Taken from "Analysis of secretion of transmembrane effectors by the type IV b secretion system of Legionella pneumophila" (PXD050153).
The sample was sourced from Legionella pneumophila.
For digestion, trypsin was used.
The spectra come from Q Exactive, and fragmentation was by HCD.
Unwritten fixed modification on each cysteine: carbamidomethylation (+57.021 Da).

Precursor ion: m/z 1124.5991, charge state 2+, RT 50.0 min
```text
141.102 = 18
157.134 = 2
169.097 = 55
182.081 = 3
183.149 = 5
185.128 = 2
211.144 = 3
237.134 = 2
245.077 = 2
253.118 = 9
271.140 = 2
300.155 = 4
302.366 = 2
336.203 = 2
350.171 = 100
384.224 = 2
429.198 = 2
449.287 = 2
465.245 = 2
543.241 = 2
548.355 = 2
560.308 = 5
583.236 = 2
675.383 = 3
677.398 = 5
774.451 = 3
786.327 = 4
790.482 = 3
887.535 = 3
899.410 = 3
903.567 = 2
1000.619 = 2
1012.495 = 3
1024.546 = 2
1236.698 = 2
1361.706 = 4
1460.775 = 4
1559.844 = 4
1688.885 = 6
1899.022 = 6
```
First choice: IADENGADLILVHVVEPIPAY
ID confidence: 0.99
Elemental formula: C103H162N24O32 | Monoisotopic mass: 2247.1787 Da | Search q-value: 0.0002 | Cleavage: one end was not made by the enzyme
Peak identities: 141.102 is internal PA-CO | 157.134 is a2 | 169.097 is internal PA | 182.081 is y1 | 183.149 is internal PI-CO | 185.128 is b2 | 211.144 is internal PI | 237.134 is internal VH | 245.077 is internal DE | 253.118 is y2 | 300.155 is b3 | 336.203 is internal VHV | 350.171 is y3 | 429.198 is b4 | 449.287 is internal LVHV | 465.245 is internal HVVE | 543.241 is b5 | 560.308 is y5 | 583.236 is b6-NH3 | 786.327 is b8 | 899.410 is b9 | 1012.495 is b10 | 1024.546 is y9 | 1236.698 is y11 | 1361.706 is b13 | 1460.775 is b14 | 1559.844 is b15 | 1688.885 is b16 | 1899.022 is b18